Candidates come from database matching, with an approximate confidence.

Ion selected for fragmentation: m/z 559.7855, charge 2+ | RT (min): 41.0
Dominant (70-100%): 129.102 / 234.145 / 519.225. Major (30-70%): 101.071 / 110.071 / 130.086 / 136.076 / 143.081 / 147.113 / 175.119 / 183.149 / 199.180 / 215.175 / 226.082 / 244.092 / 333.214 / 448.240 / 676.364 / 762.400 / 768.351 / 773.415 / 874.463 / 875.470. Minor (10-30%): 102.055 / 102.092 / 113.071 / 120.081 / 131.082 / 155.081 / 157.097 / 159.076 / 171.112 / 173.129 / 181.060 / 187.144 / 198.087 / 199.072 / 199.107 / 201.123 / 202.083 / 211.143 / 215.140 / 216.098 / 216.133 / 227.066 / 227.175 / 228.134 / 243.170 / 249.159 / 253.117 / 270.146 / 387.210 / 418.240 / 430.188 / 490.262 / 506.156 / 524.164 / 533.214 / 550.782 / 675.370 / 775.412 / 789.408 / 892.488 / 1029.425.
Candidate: QDLSNLDVSK [confident]
Modifications: none
Molecular formula: C46H79N13O19
Intensity explained: 34%
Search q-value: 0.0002
Order not shown by the fragments: Q1-D2, N5-L6
Marked peaks:
101.071 a1
129.102 y1-H2O
130.086 y1-NH3
147.113 y1
216.098 a2
216.133 y2-H2O
226.082 b2-H2O
227.066 b2-NH3
234.145 y2
244.092 b2
333.214 y3
448.240 y4
550.782 prec-H2O++
675.370 y6
762.400 y7
768.351 b7-H2O

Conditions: The sample comes from Drosophila melanogaster. Protein digestion was performed with trypsin. Measured on Q Exactive (HCD).